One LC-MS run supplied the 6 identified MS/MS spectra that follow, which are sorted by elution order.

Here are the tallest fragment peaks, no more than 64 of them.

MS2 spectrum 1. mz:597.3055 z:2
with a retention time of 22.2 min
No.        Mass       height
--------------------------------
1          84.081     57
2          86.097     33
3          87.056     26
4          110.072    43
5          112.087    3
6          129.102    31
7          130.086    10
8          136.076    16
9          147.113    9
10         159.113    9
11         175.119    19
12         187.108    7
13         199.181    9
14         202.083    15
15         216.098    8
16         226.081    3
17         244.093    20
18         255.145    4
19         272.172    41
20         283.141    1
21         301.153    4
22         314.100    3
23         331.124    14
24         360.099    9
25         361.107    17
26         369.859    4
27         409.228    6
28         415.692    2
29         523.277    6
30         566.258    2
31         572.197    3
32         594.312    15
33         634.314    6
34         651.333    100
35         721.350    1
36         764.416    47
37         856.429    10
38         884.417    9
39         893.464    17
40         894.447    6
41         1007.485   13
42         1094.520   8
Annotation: y1 = 175.119, y2 = 272.172, y3 = 409.228, y4 = 523.277, y5 = 594.312, y6 = 651.333, y7 = 764.416, y8 = 893.464, y9 = 1007.485, y10 = 1094.520, b2 = 187.108, b3 = 301.153, y2-NH3 = 255.145, y6-NH3 = 634.314, b3-H2O = 283.141, a2 = 159.113, internal SN = 202.083, internal NE-CO = 216.098, internal NE-H2O = 226.081, internal NE = 244.093, internal SNE = 331.124, imm(L/I) = 86.097, imm(N) = 87.056, imm(H) = 110.072, imm(R-NH3) = 112.087
Peptide call: VSNELGANHPR (prob. 99%)
Matched intensity: 70%; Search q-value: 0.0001

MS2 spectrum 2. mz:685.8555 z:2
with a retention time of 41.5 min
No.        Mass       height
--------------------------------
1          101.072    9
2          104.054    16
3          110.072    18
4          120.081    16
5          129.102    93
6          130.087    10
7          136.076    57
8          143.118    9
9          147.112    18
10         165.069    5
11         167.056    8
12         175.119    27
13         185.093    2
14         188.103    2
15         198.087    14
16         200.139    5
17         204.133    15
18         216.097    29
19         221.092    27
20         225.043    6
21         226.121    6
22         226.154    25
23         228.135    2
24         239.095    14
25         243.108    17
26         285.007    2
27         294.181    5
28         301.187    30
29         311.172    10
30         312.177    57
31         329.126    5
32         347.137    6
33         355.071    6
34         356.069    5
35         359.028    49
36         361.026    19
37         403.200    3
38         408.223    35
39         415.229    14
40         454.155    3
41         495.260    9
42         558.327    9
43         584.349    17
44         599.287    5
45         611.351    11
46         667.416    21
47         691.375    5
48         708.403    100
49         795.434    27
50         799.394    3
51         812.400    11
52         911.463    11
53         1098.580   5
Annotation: y2 = 204.133, y3 = 301.187, y4 = 415.229, y6 = 611.351, y7 = 708.403, y8 = 795.434, b2 = 221.092, y7-NH3 = 691.375, internal PPV = 294.181, internal PVN = 311.172, internal PPVN = 408.223, imm(Q) = 101.072, imm(Y) = 136.076
Peptide call: YGLNQSPPVNPKG (prob. 99%)
Matched intensity: 37%; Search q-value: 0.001

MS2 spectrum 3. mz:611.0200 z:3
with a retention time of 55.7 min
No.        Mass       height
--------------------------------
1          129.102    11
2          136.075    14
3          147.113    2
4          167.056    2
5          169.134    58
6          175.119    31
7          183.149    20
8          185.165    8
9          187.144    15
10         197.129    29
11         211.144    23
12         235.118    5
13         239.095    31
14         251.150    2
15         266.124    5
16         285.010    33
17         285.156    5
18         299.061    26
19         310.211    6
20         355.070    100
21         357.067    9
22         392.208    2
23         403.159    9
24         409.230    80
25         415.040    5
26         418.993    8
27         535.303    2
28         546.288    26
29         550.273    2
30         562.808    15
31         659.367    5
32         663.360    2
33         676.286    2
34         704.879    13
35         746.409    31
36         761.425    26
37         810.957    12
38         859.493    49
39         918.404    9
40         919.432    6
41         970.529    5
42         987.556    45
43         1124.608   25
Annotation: y1 = 175.119, y3 = 409.230, y4 = 546.288, y5 = 659.367, y6 = 746.409, y7 = 859.493, y8 = 987.556, y9 = 1124.608, y9^2+ = 562.808, y12^2+ = 704.879, y13^2+ = 761.425, y14^2+ = 810.957, b2 = 211.144, b3 = 310.211, y3-NH3 = 392.208, y8-NH3 = 970.529, a2 = 183.149, internal PV-CO = 169.134, internal PV = 197.129, internal HP = 235.118, internal LH = 251.150, internal HQ = 266.124, internal IGN = 285.156
Peptide call: LPVIGNLHQLSLHPHR (prob. 95%)
Matched intensity: 63%; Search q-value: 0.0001

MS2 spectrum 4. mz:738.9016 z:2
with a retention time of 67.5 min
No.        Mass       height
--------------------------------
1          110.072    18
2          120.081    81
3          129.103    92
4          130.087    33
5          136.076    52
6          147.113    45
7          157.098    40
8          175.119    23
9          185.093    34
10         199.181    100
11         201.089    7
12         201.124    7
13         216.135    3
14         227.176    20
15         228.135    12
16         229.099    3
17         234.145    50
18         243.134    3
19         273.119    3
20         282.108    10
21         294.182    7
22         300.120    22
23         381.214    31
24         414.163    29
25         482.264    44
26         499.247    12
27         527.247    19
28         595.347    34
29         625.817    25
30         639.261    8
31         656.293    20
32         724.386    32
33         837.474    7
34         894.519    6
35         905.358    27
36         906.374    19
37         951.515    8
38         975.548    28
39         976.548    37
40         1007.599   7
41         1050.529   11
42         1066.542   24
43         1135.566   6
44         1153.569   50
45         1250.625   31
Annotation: y1 = 147.113, y2 = 234.145, y3 = 381.214, y4 = 482.264, y5 = 595.347, y6 = 724.386, y7 = 837.474, y8 = 951.515, y9 = 1066.542, y10 = 1153.569, y11 = 1250.625, y11^2+ = 625.817, b2 = 227.176, y1-H2O = 129.103, y1-NH3 = 130.087, y2-H2O = 216.135, y10-H2O = 1135.566, a2 = 199.181, internal PS-CO = 157.098, internal PS = 185.093, internal NL = 228.135, internal LE = 243.134, internal PSD-H2O = 282.108, internal PSD = 300.120, internal PSDN = 414.163, internal PSDNL = 527.247, internal PSDNLE = 656.293, imm(F) = 120.081
Peptide call: ILPSDNLELTFSK (prob. 99%)
Matched intensity: 77%; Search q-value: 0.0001

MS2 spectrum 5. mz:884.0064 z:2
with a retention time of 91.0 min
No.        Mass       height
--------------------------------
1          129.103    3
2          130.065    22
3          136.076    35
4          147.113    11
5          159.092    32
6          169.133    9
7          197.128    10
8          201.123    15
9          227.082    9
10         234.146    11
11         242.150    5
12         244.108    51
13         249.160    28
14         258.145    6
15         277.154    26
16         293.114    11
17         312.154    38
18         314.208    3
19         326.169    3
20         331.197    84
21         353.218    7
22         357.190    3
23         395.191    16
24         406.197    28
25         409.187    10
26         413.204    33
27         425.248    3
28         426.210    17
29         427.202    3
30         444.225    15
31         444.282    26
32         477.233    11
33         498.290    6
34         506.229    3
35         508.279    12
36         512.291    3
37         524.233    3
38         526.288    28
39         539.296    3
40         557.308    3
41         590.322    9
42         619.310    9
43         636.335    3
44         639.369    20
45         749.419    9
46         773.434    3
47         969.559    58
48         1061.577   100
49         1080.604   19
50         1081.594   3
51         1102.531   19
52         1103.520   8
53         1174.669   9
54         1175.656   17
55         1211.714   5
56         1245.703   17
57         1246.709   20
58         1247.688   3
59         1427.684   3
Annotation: y1 = 147.113, y2 = 234.146, y3 = 331.197, y4 = 444.282, y7 = 773.434, y9 = 969.559, b2 = 244.108, b3 = 357.190, b4 = 444.225, b5 = 557.308, y1-H2O = 129.103, y10-NH3 = 1080.604, b4-H2O = 426.210, b5-H2O = 539.296, internal GIS = 258.145, internal PVD = 312.154, internal ISL = 314.208, internal PVDT = 413.204, internal PVDTI = 526.288, internal PVDTIL = 639.369, imm(W) = 159.092
Peptide call: WGISLLQPVDTILPSK (prob. 99%)
Matched intensity: 48%; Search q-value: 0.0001

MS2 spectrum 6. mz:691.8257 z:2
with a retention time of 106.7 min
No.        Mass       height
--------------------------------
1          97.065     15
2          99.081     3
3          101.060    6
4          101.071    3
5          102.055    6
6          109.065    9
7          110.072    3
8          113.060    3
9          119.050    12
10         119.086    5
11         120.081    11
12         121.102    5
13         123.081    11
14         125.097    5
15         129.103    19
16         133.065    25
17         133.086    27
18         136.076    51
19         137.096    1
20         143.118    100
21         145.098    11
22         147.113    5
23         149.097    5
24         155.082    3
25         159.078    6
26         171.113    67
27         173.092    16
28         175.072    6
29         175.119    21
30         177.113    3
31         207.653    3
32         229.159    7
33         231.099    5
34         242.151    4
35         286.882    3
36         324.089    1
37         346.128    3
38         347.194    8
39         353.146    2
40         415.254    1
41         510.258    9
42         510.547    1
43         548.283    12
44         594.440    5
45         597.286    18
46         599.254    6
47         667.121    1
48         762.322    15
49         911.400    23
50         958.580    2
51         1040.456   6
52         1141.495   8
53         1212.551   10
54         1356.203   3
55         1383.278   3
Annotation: y1 = 147.113, y3 = 347.194, y4 = 510.258, y5 = 597.286, y9 = 1040.456, y10 = 1141.495, y11 = 1212.551, b2 = 171.113, b3 = 242.151, y1-H2O = 129.103, a2 = 143.118, internal AT-CO = 145.098, internal AT-H2O = 155.082, internal AT = 173.092, internal TE = 231.099, internal TED = 346.128, imm(Q) = 101.071, imm(E) = 102.055, imm(Y) = 136.076
Peptide call: AVATEDAQSYAEK (prob. 99%)
Matched intensity: 57%; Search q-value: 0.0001

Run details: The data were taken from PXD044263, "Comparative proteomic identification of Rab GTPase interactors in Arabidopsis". Biological source: Arabidopsis thaliana. Sample conditions: strain: Col-0; material: roots; treatment: naphthyl acetic acid; dose: 5 µM; time: 3 days after treatment (17 days growth); medium: 0.3x Murashige and Skoog, 1% sucrose, liquid; extract: anti-GFP co-immunoprecipitation of crosslinked microsomes. Protein cleavage by trypsin. Data were collected on Q Exactive.